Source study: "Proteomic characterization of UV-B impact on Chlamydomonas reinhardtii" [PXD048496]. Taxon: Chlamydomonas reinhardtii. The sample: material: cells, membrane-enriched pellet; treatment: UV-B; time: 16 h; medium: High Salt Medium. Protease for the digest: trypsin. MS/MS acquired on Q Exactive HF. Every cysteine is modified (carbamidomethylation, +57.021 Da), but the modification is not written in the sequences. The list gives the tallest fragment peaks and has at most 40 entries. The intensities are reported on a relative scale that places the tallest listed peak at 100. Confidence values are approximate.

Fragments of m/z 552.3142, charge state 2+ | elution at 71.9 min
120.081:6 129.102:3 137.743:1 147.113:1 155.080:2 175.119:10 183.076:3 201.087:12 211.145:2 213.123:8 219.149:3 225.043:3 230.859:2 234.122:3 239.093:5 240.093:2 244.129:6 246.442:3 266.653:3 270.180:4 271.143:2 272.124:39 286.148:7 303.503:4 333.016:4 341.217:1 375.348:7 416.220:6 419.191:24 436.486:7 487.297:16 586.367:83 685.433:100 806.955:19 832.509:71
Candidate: [Formyl]-TAAFVVALQR, strong
Modifications: formylation on the N-terminus
Elemental formula: C50H82N14O14
Calculated mass: 1102.6135 Da
Error: +0.3 ppm
Bonds covered: 6 of 9
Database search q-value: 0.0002
Species: Chlamydomonas reinhardtii
Peak assignments: imm F = 120.081, y1 = 175.119, b2-H2O = 183.076, b2 = 201.087, a3 = 244.129, int(VVA) = 270.180, b3 = 272.124, y2-NH3 = 286.148, b4 = 419.191, y4 = 487.297, y5 = 586.367, y6 = 685.433, y7 = 832.509